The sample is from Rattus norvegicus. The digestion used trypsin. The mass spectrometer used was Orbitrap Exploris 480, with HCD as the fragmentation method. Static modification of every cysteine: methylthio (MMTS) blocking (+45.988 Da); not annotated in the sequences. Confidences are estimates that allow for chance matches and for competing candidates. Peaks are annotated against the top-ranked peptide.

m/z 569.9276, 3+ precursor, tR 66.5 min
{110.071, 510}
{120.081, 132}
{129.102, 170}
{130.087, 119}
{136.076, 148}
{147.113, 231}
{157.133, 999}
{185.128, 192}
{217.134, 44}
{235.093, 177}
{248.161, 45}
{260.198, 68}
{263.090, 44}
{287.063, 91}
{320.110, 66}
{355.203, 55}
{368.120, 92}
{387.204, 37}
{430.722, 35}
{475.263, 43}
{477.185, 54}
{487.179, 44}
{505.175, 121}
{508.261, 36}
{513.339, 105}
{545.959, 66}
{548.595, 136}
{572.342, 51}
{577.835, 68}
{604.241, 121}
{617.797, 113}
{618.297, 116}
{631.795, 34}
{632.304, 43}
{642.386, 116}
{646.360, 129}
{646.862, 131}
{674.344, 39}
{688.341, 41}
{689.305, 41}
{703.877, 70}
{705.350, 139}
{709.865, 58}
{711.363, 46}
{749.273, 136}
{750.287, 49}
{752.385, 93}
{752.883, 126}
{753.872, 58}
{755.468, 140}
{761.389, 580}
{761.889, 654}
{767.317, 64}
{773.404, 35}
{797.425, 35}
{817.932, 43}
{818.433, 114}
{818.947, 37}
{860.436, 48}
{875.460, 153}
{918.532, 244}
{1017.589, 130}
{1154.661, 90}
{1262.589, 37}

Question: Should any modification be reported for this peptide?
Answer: Yes, modified as follows: oxidation on M10.

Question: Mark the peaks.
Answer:
y1 147.11
y2 248.16
y6 773.40
y6 2+ 387.20
y7 860.44
y7 2+ 430.72
y12 2+ 711.36
b2 287.06
b4 487.18
b6 749.27
y1-H2O 129.10
y1-NH3 130.09
y5-CH4SO 572.34
y6-CH4SO 2+ 355.20
precursor-CH4SO 3+ 548.60
H immonium 110.07
F immonium 120.08

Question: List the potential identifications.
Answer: HCSLFDVSHM[+15.9949]LQTK
Est. probability: 99%